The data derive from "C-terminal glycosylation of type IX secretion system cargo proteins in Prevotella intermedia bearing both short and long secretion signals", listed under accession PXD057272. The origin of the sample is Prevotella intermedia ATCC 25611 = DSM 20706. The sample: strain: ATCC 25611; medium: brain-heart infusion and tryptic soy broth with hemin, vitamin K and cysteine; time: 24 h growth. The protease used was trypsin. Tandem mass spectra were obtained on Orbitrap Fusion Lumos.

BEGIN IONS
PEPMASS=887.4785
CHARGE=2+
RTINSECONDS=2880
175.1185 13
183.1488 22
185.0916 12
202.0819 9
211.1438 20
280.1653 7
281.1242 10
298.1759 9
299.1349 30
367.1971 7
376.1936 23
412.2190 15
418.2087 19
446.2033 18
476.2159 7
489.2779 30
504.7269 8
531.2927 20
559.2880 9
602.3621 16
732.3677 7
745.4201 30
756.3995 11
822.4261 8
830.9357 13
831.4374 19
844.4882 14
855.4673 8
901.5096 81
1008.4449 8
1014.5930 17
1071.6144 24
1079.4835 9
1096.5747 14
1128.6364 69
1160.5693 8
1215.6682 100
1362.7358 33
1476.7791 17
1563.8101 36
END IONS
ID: LPSNFSGGIGVE[Methyl]ILSNR (confidence 0.90)
PTMs: methylation on E12 | Formula: C78H128N22O25 | Explained intensity: 87% | Bond coverage: 15 of 16 | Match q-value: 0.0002 | Stretches of unproven order: S15-N16
Peaks accounted for:
y1: 175.1185
a2: 183.1488
PS internal: 185.0916
SN internal: 202.0819
b2: 211.1438
b3-H2O: 280.1653
PSN-H2O internal: 281.1242
b3: 298.1759
PSN internal: 299.1349
y3: 376.1936
b4: 412.2190
PSNF internal: 446.2033
y4: 489.2779
a5: 531.2927
b5: 559.2880
y5: 602.3621
y6: 745.4201
y16-NH3++: 822.4261
y16++: 830.9357
y16++ M+1: 831.4374
y7: 844.4882
y8: 901.5096
y9: 1014.5930
y10: 1071.6144
y11: 1128.6364
y12: 1215.6682
y13: 1362.7358
y14: 1476.7791
y15: 1563.8101